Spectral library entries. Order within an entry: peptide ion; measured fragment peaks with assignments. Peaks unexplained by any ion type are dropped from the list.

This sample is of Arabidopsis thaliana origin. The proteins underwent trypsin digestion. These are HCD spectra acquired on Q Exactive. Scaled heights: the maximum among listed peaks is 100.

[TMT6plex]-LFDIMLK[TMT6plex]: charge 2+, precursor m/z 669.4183
```
[230.170,82] intact tag
[315.259,26] a1
[343.253,45] b1
[376.275,49] y1
[462.327,4] a2
[489.359,28] y2
[490.324,13] b2
[605.349,100] b3
[620.401,35] y3
[660.405,5] precursor-H2O^2
[718.437,30] b4
[733.484,65] y4
[848.508,27] y5
[849.476,45] b5
[962.553,22] b6
[995.578,48] y6
```
Est. probability: 0.99

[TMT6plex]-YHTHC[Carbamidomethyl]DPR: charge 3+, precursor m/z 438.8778
```
[133.043,3] imm. C(cam)
[158.092,3] y1-NH3
[175.119,29] y1
[211.119,3] int HT-CO
[230.170,10] intact tag
[239.114,5] int HT
[254.161,4] y2-H2O
[255.144,9] y2-NH3
[265.650,3] b2^2
[272.171,100] y2
[298.096,3] int HC[Carbamidomethyl]
[307.168,2] b3-H2O^2
[365.238,7] a1
[375.698,2] b4-H2O^2
[384.703,4] b4^2
[393.233,19] b1
[413.123,7] int HC[Carbamidomethyl]D
[502.297,7] a2
[513.227,3] b6-H2O^2
[522.232,5] b6^2
[530.292,17] b2
[547.225,2] y4
[603.345,3] a3
[613.330,8] b3-H2O
[631.341,8] b3
```
Est. probability: 0.99

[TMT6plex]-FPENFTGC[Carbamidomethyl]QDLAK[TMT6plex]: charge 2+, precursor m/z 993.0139
```
[230.170,100] intact tag
[341.145,9] int PEN
[349.243,34] a1
[376.276,41] y1
[377.237,65] b1
[447.312,21] y2
[560.394,27] y3
[603.337,11] b3
[675.424,11] y4
[717.378,14] b4
[803.478,8] y5
[804.900,6] y12^2
[805.404,10] y12^2 iso1
[864.453,11] b5
[963.519,8] y6
[965.508,8] b6
[984.000,8] precursor-H2O^2
[984.500,20] precursor-NH3^2
[1020.521,22] y7
[1022.504,8] b7
[1121.575,18] y8
[1268.648,11] y9
[1382.701,6] y10
[1425.625,15] b10
[1608.794,20] y12
```
Est. probability: 0.99

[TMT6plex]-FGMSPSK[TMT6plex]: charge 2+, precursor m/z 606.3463
```
[230.170,100] intact tag
[349.243,16] a1
[376.275,22] y1
[377.237,24] b1
[434.260,21] b2
[463.306,7] y2
[537.305,15] a3
[560.359,59] y3
[565.301,30] b3
[597.345,11] precursor-H2O^2
[624.338,13] a4
[647.392,39] y4
[652.332,39] b4
[778.433,10] y5
[835.454,47] y6
```
Est. probability: 0.99